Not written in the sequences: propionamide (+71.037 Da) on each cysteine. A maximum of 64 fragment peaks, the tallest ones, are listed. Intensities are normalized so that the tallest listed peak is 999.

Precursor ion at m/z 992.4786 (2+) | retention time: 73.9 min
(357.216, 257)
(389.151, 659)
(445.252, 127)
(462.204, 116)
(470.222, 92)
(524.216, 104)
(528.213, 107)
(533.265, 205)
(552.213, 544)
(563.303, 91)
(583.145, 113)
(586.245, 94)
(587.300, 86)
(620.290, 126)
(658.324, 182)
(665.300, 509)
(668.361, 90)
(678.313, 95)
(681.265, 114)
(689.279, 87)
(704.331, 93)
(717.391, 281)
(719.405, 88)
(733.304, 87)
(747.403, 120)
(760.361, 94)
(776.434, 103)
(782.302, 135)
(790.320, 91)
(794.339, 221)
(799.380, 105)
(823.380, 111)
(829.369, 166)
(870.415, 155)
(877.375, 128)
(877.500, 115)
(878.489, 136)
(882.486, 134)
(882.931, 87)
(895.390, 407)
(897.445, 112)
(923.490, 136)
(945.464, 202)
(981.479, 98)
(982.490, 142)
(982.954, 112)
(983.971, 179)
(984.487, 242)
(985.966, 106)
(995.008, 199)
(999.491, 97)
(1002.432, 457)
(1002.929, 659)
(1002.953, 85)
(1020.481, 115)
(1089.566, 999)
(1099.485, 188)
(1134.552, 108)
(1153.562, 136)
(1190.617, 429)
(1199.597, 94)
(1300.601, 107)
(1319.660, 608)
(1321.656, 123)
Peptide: CDVYIETPDTGGVFIAGR
Estimated confidence: fairly confident
Close rivals: -
PTMs: only the fixed ones
Precursor mass error: +0.9 ppm
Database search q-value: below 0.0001
From protein: Galactocerebrosidase (GALC, P54803)
Measured neutral mass: 1982.943 Da
Ions assigned: 389.151 b3 | 524.216 a4 | 552.213 b4 | 587.300 y12-NH3^2+ | 665.300 b5 | 776.434 y8 | 794.339 b6 | 877.375 b7-H2O | 877.500 y9 | 895.390 b7 | 983.971 p-NH3^2+ | 1089.566 y11 | 1190.617 y12 | 1319.660 y13

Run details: Organism of origin: Homo sapiens. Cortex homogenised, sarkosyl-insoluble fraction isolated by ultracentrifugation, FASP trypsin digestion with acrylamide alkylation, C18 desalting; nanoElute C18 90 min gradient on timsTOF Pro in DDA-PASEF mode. Experimental condition: material: cerebral cortex; clinical group: Alzheimer disease; extract: sarkosyl-insoluble fraction. The proteins were cleaved with trypsin. Acquisition instrument: timsTOF Pro.